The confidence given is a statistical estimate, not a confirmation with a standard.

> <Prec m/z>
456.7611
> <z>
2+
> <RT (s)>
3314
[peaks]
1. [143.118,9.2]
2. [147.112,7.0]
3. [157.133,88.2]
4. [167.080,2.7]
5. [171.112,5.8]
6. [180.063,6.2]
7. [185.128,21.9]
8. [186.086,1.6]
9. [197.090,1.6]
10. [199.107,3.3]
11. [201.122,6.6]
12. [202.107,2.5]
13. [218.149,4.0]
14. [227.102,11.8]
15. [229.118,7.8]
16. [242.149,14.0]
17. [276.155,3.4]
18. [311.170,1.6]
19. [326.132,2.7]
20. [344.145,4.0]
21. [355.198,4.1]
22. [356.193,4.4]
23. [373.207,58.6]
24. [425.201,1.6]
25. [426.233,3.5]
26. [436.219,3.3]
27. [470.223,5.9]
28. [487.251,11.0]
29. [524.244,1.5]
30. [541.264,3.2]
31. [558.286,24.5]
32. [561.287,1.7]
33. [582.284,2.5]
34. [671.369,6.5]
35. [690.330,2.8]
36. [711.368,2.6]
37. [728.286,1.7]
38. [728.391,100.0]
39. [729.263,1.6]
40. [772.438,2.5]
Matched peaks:
143.12 → int IG-CO
147.11 → y(1)
157.13 → a(2)
171.11 → int IG
185.13 → b(2)
186.09 → int AN
199.11 → int PE-CO
227.10 → int PE
242.15 → b(3)
276.16 → y(2)
355.20 → y(3)-H2O
356.19 → int GIAN
373.21 → y(3)
470.22 → y(4)-NH3
487.25 → y(4)
541.26 → y(5)-NH3
558.29 → y(5)
671.37 → y(6)
711.37 → y(7)-NH3
728.39 → y(7)
Rank 1: AIGIANPEK (prob. 0.99)
PTMs: none; Elemental formula: C40H69N11O13; Monoisotopic mass: 911.5076 Da; Mass error: +0.0 ppm; Intensity explained: 86%; Bond coverage: 7 of 8; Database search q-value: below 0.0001; Organism: Bdellovibrio bacteriovorus; Measured neutral mass: 911.508 Da; Order taken from the database: A1-I2

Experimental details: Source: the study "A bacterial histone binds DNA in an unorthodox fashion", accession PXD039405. Experimental condition: organism: Bdellovibrio bacteriovorus; material: cells; extract: whole cell extract; method: Q Exactive, HCD, 120 min gradient. Digestion of the proteins employed trypsin. MS/MS fragmentation: HCD.